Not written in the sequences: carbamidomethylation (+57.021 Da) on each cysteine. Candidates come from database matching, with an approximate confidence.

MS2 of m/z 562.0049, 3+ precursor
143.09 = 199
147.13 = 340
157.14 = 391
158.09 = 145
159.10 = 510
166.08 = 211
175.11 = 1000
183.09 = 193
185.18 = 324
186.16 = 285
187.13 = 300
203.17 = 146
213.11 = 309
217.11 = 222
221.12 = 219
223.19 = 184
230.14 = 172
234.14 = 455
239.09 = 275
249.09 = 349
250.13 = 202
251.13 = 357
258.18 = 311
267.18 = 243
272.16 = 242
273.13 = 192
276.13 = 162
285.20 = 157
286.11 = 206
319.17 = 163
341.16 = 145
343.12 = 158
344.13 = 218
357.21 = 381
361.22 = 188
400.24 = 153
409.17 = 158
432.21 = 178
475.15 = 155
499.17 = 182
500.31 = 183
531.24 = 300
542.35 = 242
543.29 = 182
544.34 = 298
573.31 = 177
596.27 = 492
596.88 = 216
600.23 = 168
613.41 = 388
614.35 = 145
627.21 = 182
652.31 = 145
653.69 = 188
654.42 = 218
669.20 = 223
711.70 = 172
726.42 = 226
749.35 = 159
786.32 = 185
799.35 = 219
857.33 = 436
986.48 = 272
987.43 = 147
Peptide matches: {"SVTKVNESLLAGKPIK": "very high, 99%"}
Chemical formula: C75H134N20O23
Error: -0.1 ppm
Share of listed intensity explained: 20%
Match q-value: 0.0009
From protein: Erythronate-4-phosphate dehydrogenase (pdxB, Q8XCR0)
Measured neutral mass: 1682.993 Da
Residues whose order the peaks leave open: S1-V2, T3-V5, N6-L9, P14-I15
Ion assignments:
147.13	y1
357.21	y3
542.35	y5
613.41	y6
726.42	y7
749.35	y14++
187.13	b2
258.18	b5++
600.23	b12++
159.10	a2
614.35	y6 isotope

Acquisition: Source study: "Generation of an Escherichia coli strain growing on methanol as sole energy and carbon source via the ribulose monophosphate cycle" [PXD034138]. This sample is of Escherichia coli origin. The study compares the proteome of an ancestral methanol-dependent Escherichia coli strain (BW25113 ΔfrmA ΔtpiA expressing mdh, hps and phi) grown on methanol plus pyruvate with that of an evolved synthetic methylotroph grown on methanol alone. Five biological replicate cultures per strain were harvested at mid-exponential phase and analysed by label-free proteomics. Proteins were subjected to digestion with trypsin. The instrument in this experiment was Orbitrap Fusion Lumos. Fragments were measured at unit resolution, so match them within 0.5 m/z.